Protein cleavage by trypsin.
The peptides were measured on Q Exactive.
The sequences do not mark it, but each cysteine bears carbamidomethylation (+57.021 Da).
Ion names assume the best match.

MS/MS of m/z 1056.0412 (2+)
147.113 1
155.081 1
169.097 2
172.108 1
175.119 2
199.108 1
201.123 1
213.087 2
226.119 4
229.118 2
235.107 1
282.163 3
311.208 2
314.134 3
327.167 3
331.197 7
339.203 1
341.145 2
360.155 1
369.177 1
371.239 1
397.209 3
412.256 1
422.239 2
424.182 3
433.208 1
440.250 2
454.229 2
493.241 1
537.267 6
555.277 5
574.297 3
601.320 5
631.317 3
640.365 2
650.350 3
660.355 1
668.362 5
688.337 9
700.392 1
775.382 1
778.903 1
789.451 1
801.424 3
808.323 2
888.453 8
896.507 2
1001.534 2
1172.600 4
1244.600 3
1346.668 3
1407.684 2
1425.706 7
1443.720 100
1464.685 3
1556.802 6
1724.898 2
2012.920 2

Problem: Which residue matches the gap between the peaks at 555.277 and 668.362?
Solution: Observed difference: 113.085. Matching residue: leucine or isoleucine (L/I). Residue mass: 113.084.

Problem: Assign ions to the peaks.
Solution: internal-GP at 155.081 | internal-PA at 169.097 | y1 at 175.119 | a2 at 201.123 | internal-GPA at 226.119 | b2 at 229.118 | internal-TGPA at 327.167 | internal-GPAL at 339.203 | b4-H2O at 369.177 | b6-H2O at 537.267 | b6 at 555.277 | y6 at 574.297 | y7 at 631.317 | a7 at 640.365 | b7-H2O at 650.350 | b7 at 668.362 | y8 at 688.337 | y17^2 at 778.903 | y9 at 801.424 | y10 at 888.453 | y11 at 1001.534 | y13 at 1172.600 | y15 at 1346.668 | y16-H2O at 1425.706 | y16 at 1443.720 | y17 at 1556.802 | y19 at 1724.898

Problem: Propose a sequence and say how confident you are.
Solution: DLTGPALPSSGNISIGGPGSASR
Estimated confidence: 0.99
Competing matches: none